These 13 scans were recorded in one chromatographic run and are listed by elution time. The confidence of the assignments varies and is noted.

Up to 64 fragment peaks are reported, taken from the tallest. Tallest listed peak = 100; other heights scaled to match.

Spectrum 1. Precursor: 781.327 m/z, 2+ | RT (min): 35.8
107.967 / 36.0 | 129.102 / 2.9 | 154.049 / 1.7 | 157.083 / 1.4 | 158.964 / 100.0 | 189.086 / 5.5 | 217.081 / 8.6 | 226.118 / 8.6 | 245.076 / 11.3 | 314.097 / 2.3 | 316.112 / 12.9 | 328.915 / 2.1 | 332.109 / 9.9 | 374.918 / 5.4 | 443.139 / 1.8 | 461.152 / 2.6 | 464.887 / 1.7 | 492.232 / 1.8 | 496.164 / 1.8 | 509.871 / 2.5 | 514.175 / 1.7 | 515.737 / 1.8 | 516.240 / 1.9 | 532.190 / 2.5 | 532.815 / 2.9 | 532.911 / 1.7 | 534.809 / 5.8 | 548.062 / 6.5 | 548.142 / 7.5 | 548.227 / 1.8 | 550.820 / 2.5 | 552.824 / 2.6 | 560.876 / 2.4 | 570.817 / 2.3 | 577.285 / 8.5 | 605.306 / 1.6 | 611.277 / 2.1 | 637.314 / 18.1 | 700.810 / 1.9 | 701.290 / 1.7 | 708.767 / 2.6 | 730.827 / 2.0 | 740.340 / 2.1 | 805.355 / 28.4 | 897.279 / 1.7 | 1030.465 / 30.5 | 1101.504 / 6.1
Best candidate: SEDEAPQPSESEEK (prob. 90%)
Theoretical neutral mass: 1560.6427 Da
Labelled peaks: 1030.465 [y9]; 805.355 [y7]; 316.112 [int(DEA)]; 332.109 [b3]; 217.081 [b2]; 1101.504 [y10]; 189.086 [a2]; 129.102 [y1-H2O]; 461.152 [b4]; 532.190 [b5]; 314.097 [b3-H2O]; 516.240 [y9 2+ 13C]; 515.737 [y9 2+]; 443.139 [b4-H2O]; 492.232 [y4]; 514.175 [b5-H2O]

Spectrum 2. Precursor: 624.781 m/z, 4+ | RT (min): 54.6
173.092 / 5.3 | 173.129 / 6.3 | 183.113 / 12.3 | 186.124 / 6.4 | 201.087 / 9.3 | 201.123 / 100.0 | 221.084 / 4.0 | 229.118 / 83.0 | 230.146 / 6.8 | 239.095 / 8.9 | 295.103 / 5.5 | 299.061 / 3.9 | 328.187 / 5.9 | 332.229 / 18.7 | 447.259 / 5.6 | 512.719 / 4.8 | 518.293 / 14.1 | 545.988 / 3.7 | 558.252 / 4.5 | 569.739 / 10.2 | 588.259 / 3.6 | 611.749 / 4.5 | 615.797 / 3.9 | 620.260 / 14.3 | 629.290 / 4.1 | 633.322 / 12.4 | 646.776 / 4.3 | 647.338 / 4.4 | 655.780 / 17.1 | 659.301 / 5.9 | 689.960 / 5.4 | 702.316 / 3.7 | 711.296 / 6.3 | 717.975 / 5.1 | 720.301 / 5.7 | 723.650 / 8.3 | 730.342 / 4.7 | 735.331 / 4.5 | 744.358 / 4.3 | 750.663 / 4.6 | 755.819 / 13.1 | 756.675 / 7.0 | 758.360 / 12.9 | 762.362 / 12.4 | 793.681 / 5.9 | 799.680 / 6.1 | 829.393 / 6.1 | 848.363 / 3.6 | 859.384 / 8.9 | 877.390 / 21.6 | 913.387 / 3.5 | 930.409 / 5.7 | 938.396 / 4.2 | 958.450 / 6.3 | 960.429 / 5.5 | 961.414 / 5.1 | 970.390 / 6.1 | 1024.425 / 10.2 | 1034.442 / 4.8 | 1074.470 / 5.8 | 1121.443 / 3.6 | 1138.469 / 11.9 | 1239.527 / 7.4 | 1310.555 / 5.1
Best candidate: VEVTKDEGQAEATNM(+15.99)DEDADGKK (prob. 99%)
Theoretical neutral mass: 2495.0970 Da
Labelled peaks: 201.123 [a2]; 229.118 [b2]; 877.390 [y8]; 332.229 [y3]; 655.780 [y12 2+]; 620.260 [y11 2+]; 518.293 [y5]; 755.819 [y14 2+]; 762.362 [y7]; 633.322 [y6]; 1138.469 [y10]; 1024.425 [y9]; 569.739 [y10 2+]; 201.087 [int(AE)]; 859.384 [y8-H2O]; 723.650 [y20 3+]; 1239.527 [y11]; 756.675 [y21 3+]; 186.124 [int(GK)]; 711.296 [y13-H2O 2+]; 970.390 [y18 2+]; 799.680 [y22 3+]; 328.187 [b3]; 1074.470 [y10-CH4SO]; 720.301 [y13 2+]; 447.259 [y4]; 960.429 [y9-CH4SO]; 689.960 [y19 3+]; 173.092 [int(AT)]; 1310.555 [y12]; 512.719 [y9 2+]; 1034.442 [y19 2+]; 611.749 [y11-NH3 2+]; 646.776 [y12-H2O 2+]; 744.358 [y7-H2O]; 938.396 [y18-CH4SO 2+]; 1121.443 [y10-NH3]; 848.363 [y16 2+]; 588.259 [y11-CH4SO 2+]

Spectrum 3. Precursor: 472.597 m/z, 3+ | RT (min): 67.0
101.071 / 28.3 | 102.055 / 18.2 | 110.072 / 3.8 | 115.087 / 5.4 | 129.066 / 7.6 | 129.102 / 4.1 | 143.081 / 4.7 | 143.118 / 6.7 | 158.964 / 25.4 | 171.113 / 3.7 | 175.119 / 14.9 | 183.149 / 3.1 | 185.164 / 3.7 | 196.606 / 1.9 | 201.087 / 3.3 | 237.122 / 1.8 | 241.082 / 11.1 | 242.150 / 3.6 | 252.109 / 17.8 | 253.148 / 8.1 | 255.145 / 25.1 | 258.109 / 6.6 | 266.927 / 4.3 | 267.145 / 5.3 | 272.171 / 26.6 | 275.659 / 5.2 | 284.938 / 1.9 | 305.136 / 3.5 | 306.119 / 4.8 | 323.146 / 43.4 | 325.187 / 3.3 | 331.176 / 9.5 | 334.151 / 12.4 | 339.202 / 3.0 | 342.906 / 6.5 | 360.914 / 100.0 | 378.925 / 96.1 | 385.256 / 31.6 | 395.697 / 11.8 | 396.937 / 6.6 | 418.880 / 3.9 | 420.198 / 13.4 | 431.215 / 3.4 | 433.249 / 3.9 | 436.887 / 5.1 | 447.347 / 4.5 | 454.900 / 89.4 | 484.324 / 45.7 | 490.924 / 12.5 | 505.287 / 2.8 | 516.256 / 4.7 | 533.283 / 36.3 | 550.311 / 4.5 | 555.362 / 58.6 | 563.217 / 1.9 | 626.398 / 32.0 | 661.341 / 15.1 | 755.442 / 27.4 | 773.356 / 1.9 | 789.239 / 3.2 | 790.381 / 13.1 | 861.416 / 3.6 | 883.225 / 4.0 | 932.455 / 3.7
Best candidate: unidentified

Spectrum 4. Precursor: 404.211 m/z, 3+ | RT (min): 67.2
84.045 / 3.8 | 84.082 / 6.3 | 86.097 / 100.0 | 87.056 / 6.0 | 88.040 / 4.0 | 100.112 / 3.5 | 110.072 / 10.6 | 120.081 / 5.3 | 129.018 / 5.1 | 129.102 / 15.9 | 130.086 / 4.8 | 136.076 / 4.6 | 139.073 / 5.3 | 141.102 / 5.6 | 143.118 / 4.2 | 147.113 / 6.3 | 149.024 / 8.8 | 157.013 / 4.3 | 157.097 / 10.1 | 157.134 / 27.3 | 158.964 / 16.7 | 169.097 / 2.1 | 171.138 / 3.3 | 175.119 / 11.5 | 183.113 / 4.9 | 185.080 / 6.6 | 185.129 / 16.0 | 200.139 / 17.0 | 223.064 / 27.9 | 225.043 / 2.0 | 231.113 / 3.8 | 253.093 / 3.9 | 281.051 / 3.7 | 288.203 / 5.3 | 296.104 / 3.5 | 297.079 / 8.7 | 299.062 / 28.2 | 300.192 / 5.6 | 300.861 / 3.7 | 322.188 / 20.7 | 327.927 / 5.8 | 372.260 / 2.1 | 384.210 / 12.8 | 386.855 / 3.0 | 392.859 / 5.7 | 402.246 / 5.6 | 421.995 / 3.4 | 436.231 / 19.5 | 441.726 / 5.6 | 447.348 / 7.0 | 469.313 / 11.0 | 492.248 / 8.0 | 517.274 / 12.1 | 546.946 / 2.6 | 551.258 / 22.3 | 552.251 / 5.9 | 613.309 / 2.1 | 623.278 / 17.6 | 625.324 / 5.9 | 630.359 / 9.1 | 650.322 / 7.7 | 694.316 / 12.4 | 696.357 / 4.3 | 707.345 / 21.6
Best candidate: NLTDHIDNIR (prob. 99%)
Theoretical neutral mass: 1209.6102 Da
Labelled peaks: 86.097 [immonium L/I]; 200.139 [a2]; 384.210 [y6 2+]; 517.274 [y4]; 175.119 [y1]; 110.072 [immonium H]; 630.359 [y5]; 492.248 [y8 2+]; 87.056 [a1]; 441.726 [y7 2+]; 402.246 [y3]; 288.203 [y2]; 88.040 [immonium D]

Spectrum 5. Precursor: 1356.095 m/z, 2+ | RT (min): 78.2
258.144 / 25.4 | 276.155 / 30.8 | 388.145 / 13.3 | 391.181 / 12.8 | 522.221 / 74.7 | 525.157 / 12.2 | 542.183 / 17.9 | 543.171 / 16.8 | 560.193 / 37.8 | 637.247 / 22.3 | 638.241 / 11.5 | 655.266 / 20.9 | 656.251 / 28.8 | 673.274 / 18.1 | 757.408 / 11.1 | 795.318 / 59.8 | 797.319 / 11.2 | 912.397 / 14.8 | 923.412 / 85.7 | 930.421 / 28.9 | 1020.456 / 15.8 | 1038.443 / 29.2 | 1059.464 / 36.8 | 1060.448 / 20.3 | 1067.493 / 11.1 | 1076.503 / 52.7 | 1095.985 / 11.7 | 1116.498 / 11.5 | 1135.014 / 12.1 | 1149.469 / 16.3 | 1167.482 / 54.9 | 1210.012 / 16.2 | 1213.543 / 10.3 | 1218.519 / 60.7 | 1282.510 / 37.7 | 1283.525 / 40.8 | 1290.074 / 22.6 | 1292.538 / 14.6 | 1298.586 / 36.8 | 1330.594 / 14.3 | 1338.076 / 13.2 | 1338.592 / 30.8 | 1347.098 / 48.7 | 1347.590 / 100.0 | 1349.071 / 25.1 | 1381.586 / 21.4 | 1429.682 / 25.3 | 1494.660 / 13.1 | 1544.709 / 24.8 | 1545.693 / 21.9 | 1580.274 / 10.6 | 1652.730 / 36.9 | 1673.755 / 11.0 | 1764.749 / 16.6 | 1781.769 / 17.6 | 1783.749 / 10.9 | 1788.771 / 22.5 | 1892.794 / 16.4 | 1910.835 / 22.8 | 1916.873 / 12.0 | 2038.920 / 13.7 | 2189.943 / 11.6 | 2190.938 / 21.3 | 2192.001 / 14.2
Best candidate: DGNTGDIKEEGTLVDEDKGTDMDEK (prob. 99%)
Theoretical neutral mass: 2710.1763 Da
Labelled peaks: 1347.590 [prec-NH3 2+]; 923.412 [y8]; 522.221 [y4]; 1218.519 [b23 2+]; 795.318 [y7]; 1167.482 [y10]; 1076.503 [y19 2+]; 1347.098 [prec-H2O 2+]; 560.193 [b6]; 1282.510 [y11]; 1652.730 [y15]; 1298.586 [y24 2+]; 1059.464 [b10]; 276.155 [y2]; 1038.443 [y9]; 930.421 [b9]; 656.251 [b7-NH3]; 258.144 [y2-H2O]; 1429.682 [b14]; 1544.709 [b15]; 1910.835 [y17]; 1290.074 [y24-NH3 2+]; 1788.771 [b17]; 637.247 [y5]; 1381.586 [y12]; 2190.938 [b21 13C]; 655.266 [b7-H2O]; 673.274 [b7]; 542.183 [b6-H2O]; 1781.769 [y16]; 543.171 [b6-NH3]; 1764.749 [y16-NH3]; 1892.794 [y17-H2O]; 1149.469 [y10-H2O]; 1210.012 [b23-NH3 2+]; 912.397 [b9-H2O]; 1330.594 [b13]; 2038.920 [y18]; 388.145 [b4]; 1494.660 [y13]; 391.181 [y3]; 1916.873 [b18]; 2189.943 [b21]; 1067.493 [y19-H2O 2+]; 1673.755 [b16]

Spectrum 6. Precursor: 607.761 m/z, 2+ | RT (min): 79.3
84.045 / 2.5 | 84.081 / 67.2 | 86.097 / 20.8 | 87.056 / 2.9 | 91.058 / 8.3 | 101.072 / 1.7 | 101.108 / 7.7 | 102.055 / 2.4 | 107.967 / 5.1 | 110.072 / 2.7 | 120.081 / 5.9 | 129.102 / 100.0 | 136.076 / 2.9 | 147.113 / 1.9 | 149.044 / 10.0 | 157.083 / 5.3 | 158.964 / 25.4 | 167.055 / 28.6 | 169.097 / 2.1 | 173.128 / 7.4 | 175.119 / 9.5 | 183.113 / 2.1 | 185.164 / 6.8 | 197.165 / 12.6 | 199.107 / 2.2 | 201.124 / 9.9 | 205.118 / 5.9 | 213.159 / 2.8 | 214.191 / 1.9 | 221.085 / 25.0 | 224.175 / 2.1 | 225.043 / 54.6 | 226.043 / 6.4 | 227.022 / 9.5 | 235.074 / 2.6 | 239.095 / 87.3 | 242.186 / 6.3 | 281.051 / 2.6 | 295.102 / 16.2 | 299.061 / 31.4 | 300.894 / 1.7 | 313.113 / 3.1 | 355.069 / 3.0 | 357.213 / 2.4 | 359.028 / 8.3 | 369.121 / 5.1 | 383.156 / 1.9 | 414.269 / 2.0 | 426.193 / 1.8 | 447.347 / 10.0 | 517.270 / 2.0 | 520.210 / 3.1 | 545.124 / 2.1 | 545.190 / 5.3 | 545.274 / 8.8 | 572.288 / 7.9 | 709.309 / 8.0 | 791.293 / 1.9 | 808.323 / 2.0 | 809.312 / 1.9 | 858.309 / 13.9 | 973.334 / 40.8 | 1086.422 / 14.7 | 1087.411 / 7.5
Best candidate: KIDC[+45.9877]GSAC[+45.9877]VAR (prob. 90%)
Labelled peaks: 84.081 [immonium K-NH3]; 973.334 [y9]; 86.097 [immonium L/I]; 1086.422 [y10]; 858.309 [y8]; 175.119 [y1]; 709.309 [y7]; 101.108 [a1]; 242.186 [b2]; 357.213 [b3]; 224.175 [b2-H2O]; 214.191 [a2]

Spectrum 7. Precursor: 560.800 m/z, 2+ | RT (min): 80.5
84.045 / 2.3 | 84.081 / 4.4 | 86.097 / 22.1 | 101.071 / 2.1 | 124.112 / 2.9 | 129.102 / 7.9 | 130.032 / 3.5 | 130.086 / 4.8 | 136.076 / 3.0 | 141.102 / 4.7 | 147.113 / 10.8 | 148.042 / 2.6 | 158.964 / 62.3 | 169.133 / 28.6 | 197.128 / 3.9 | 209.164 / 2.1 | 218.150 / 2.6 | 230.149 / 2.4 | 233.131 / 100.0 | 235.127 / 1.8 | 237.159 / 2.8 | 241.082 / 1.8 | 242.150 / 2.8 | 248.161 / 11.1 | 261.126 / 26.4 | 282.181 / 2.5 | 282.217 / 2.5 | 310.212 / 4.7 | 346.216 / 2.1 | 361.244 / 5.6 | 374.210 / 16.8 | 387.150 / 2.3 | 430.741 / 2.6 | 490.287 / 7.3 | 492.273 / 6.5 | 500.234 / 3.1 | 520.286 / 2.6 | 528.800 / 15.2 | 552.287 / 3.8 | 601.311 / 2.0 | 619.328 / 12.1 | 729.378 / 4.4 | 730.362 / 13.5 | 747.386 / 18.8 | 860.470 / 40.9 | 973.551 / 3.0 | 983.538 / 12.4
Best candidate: M(+15.99)IIQEELTK (prob. 99%)
Theoretical neutral mass: 1119.5846 Da
Labelled peaks: 233.131 [a2]; 860.470 [y7]; 261.126 [b2]; 86.097 [immonium L/I]; 747.386 [y6]; 374.210 [b3]; 528.800 [prec-CH4SO 2+]; 730.362 [y6-NH3]; 619.328 [y5]; 248.161 [y2]; 147.113 [y1]; 129.102 [y1-H2O]; 490.287 [y4]; 361.244 [y3]; 130.086 [y1-NH3]; 310.212 [b3-CH4SO]; 729.378 [y6-H2O]; 84.081 [immonium K-NH3]; 197.128 [b2-CH4SO]; 552.287 [prec-NH3 2+]; 500.234 [int(IQEE)]; 973.551 [y8]; 242.150 [int(IQ)]; 430.741 [y7 2+]; 230.149 [y2-H2O]; 387.150 [int(QEE)]; 84.045 [immonium E-H2O]; 346.216 [a3]; 101.071 [immonium Q]

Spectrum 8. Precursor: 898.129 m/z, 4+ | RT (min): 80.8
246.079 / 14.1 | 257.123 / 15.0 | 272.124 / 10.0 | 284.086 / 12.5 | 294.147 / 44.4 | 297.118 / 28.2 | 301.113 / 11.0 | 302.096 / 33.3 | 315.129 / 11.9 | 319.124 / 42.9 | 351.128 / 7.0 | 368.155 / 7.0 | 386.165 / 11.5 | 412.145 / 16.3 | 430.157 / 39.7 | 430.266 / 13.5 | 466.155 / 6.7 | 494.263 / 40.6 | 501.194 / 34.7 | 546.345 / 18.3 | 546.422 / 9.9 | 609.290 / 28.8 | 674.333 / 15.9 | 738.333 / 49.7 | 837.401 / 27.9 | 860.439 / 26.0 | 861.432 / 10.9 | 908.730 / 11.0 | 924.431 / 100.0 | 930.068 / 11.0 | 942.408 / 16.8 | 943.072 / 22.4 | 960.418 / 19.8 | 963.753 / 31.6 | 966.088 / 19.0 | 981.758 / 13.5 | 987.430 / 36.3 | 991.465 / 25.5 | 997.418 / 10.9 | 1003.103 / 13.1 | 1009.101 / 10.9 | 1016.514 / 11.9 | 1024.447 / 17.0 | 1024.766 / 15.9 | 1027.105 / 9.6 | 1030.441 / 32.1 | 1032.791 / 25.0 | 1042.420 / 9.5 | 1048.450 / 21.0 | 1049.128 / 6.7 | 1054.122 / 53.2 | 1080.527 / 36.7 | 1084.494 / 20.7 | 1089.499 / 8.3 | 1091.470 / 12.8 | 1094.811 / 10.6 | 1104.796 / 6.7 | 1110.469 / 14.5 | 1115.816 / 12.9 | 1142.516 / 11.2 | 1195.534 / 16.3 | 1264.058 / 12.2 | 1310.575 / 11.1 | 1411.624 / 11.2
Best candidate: DEGQAEATNM(+15.99)DEDADGKKEQTDDGVSVEDTVM(+15.99)K (prob. 99%)
Theoretical neutral mass: 3588.4839 Da
Labelled peaks: 924.431 [y8]; 1054.122 [y29 3+]; 738.333 [y6]; 294.147 [y2]; 494.263 [y4]; 430.157 [b4]; 1080.527 [y10]; 987.430 [y27 3+]; 501.194 [b5]; 302.096 [b3]; 1030.441 [y28 3+]; 963.753 [y26 3+]; 609.290 [y5]; 297.118 [int(EGQ-H2O)]; 837.401 [y7]; 860.439 [y8-CH4SO]; 991.465 [y18 2+]; 1084.494 [y20 2+]; 412.145 [b4-H2O]; 1195.534 [y11]; 674.333 [y6-CH4SO]; 257.123 [int(GQA)]; 430.266 [y4-CH4SO]; 1115.816 [y31 3+]; 284.086 [b3-H2O]; 1264.058 [y23 2+]; 315.129 [int(EGQ)]; 386.165 [int(EGQA)]; 1411.624 [y13]; 1310.575 [y12]; 930.068 [y25 3+]; 272.124 [int(AEA)]

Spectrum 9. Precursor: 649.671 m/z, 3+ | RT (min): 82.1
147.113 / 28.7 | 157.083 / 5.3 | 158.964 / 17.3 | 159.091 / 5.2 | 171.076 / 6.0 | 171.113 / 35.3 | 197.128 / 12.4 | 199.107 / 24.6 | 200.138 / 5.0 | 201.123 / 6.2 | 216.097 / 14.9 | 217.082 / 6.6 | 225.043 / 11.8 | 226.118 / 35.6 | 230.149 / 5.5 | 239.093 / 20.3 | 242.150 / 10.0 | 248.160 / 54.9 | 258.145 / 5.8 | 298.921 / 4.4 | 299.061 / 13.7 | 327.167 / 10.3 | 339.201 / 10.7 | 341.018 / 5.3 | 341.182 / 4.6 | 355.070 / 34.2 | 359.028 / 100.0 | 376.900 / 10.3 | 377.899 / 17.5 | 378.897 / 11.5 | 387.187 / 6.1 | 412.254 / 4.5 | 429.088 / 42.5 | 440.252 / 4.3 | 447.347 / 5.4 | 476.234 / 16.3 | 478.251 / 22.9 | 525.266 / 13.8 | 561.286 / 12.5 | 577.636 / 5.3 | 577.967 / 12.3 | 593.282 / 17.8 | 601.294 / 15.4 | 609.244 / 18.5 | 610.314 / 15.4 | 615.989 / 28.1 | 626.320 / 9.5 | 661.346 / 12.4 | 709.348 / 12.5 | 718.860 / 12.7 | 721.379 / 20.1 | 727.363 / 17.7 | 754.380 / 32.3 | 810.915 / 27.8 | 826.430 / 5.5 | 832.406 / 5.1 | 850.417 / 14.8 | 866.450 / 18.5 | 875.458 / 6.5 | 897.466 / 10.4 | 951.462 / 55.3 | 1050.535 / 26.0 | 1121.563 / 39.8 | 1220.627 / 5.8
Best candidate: TPQLADTVAVTEKDTETK (prob. 99%)
Theoretical neutral mass: 1945.9844 Da
Labelled peaks: 951.462 [y8]; 248.160 [y2]; 1121.563 [y10]; 226.118 [int(PQ)]; 171.113 [a2]; 754.380 [y14 2+]; 147.113 [y1]; 615.989 [y17 3+]; 810.915 [y15 2+]; 1050.535 [y9]; 199.107 [b2]; 478.251 [y4]; 721.379 [y6]; 593.282 [y5]; 727.363 [b7]; 476.234 [y8 2+]; 850.417 [y7]; 525.266 [int(PQLAD)]; 718.860 [y13 2+]; 709.348 [b7-H2O]; 561.286 [y10 2+]; 661.346 [y12 2+]; 339.201 [int(PQL)]; 897.466 [b9]; 327.167 [b3]; 242.150 [int(QL)]; 626.320 [b6]; 217.082 [int(DT)]; 201.123 [int(TV)]; 387.187 [int(ADTV)]; 1220.627 [y11]; 258.145 [int(EK)]; 826.430 [b8]; 230.149 [y2-H2O]; 832.406 [y7-H2O]; 412.254 [a4]; 440.252 [b4]

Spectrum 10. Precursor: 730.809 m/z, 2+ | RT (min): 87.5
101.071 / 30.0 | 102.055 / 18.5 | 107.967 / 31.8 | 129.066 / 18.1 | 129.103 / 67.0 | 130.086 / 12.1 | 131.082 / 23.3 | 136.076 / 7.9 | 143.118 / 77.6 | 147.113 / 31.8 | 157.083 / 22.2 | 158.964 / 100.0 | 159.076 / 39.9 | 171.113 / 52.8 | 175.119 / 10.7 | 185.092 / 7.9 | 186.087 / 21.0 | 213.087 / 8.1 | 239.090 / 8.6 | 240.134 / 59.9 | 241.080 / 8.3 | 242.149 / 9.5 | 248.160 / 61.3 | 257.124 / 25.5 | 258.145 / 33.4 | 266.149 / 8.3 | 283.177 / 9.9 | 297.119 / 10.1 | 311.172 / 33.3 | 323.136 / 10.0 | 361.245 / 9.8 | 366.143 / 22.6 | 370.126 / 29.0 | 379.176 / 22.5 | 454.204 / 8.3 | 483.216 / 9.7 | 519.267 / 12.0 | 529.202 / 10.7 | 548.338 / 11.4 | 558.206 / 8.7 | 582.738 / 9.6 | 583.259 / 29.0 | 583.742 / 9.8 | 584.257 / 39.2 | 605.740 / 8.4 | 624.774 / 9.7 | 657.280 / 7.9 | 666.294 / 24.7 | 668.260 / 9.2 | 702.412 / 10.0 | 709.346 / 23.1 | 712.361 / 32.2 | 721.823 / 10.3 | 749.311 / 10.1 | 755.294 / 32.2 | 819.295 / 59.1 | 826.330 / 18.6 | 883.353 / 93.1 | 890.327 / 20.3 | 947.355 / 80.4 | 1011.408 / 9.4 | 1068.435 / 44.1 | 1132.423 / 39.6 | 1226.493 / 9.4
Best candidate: GISAGQGASC[+45.9877]GFGM[+15.9949]R (prob. 90%)
Labelled peaks: 883.353 [y9-CH4SO]; 947.355 [y9]; 143.118 [a2]; 240.134 [b3-H2O]; 819.295 [y7]; 171.113 [b2]; 1068.435 [y11-CH4SO]; 1132.423 [y11]; 258.145 [b3]; 311.172 [b4-H2O]; 755.294 [y7-CH4SO]; 101.071 [immonium Q]; 583.259 [y5]; 257.124 [int(AGQ)]; 379.176 [y3]; 890.327 [y8]; 826.330 [y8-CH4SO]; 519.267 [y5-CH4SO]; 175.119 [y1]; 529.202 [y10-H2O 2+]; 1011.408 [y10-CH4SO]; 668.260 [y6-CH4SO]; 558.206 [y11-NH3 2+]

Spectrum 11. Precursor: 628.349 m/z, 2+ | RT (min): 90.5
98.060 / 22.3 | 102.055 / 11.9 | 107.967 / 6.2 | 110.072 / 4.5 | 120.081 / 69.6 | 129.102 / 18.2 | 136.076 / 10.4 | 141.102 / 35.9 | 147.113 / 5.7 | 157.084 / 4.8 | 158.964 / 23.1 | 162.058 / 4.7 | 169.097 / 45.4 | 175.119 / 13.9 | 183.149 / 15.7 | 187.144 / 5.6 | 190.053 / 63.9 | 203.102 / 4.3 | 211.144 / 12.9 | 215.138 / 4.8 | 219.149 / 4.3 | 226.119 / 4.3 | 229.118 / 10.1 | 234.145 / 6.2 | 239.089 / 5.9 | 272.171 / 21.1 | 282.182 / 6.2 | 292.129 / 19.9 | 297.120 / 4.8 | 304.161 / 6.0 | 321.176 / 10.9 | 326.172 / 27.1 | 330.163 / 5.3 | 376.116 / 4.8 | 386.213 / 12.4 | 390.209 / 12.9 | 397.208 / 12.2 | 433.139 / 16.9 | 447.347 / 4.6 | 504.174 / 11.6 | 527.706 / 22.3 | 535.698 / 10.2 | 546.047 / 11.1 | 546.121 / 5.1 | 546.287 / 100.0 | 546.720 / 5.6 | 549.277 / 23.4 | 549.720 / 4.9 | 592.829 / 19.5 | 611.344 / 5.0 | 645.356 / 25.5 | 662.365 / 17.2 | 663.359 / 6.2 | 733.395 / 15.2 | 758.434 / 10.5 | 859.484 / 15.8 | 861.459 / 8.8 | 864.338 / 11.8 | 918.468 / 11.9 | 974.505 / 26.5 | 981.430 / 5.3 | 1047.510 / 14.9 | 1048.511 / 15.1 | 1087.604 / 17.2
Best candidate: APLDTLVPQSSK (prob. 99%)
Theoretical neutral mass: 1254.6820 Da
Labelled peaks: 546.287 [y5]; 169.097 [b2]; 141.102 [a2]; 326.172 [int(PLD)]; 974.505 [y9]; 645.356 [y6]; 592.829 [y11 2+]; 129.102 [y1-H2O]; 1087.604 [y10]; 859.484 [y8]; 397.208 [b4]; 321.176 [y3]; 758.434 [y7]; 282.182 [b3]; 234.145 [y2]; 147.113 [y1]; 330.163 [int(LDT)]; 611.344 [b6]

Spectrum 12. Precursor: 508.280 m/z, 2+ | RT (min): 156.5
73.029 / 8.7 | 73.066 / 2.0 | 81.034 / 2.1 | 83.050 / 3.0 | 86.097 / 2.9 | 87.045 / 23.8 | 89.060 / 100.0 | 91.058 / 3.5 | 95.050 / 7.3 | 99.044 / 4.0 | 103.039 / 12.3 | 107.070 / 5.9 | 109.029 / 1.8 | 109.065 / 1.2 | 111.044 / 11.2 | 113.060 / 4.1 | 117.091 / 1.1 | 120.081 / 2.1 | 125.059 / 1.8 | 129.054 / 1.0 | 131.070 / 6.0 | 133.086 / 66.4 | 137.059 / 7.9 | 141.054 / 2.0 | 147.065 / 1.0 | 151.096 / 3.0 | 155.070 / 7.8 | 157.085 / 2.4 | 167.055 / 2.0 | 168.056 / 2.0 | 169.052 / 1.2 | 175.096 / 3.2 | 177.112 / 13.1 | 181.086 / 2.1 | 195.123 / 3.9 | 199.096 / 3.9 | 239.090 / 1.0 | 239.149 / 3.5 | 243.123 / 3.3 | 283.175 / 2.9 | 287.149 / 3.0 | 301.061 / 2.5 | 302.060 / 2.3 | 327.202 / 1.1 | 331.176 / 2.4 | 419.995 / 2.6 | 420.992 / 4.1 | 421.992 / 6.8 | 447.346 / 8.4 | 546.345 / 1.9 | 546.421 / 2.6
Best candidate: not identified

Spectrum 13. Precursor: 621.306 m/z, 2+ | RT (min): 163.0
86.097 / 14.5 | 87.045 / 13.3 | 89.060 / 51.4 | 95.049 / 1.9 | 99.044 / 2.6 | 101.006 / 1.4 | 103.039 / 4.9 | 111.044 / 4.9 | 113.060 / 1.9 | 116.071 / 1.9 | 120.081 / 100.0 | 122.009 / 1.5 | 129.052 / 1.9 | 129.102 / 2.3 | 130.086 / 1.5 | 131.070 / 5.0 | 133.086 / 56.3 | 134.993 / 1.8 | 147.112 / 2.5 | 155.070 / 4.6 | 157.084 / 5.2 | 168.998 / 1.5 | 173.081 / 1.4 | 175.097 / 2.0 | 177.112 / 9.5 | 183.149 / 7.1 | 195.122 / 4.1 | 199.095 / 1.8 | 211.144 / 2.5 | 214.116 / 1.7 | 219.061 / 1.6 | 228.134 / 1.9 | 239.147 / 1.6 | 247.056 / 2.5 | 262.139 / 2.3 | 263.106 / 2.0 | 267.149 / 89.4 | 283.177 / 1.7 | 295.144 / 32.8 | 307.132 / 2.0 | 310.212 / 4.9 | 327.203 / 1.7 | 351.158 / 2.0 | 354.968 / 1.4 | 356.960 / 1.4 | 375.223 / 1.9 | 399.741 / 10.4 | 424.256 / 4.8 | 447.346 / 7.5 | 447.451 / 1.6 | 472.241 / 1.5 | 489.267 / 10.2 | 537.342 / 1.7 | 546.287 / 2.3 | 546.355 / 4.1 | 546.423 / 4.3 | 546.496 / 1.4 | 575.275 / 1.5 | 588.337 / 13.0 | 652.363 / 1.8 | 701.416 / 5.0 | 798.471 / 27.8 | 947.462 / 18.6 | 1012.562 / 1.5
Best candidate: FFC[+45.9877]PIVNLDK (prob. 90%)
Labelled peaks: 120.081 [immonium F]; 267.149 [a2]; 295.144 [b2]; 798.471 [y7]; 947.462 [y8]; 86.097 [immonium L/I]; 588.337 [y5]; 399.741 [y7 2+]; 489.267 [y4]; 183.149 [int(PI-CO)]; 701.416 [y6]; 310.212 [int(PIV)]; 424.256 [int(PIVN)]; 147.112 [y1]; 247.056 [int(C[+45.9877]P)]; 211.144 [int(PI)]; 129.102 [y1-H2O]; 262.139 [y2]; 228.134 [int(NL)]; 375.223 [y3]; 652.363 [int(PIVNLD)]; 214.116 [int(VN)]; 327.203 [int(IVN)]; 537.342 [int(PIVNL)]; 219.061 [int(C[+45.9877]P-CO)]; 472.241 [y4-NH3]; 130.086 [y1-NH3]

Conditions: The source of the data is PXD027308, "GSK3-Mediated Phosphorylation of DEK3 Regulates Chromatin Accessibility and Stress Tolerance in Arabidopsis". Source species: Arabidopsis thaliana. Proteins were digested with trypsin. Fragmentation by HCD; spectra measured on Q Exactive.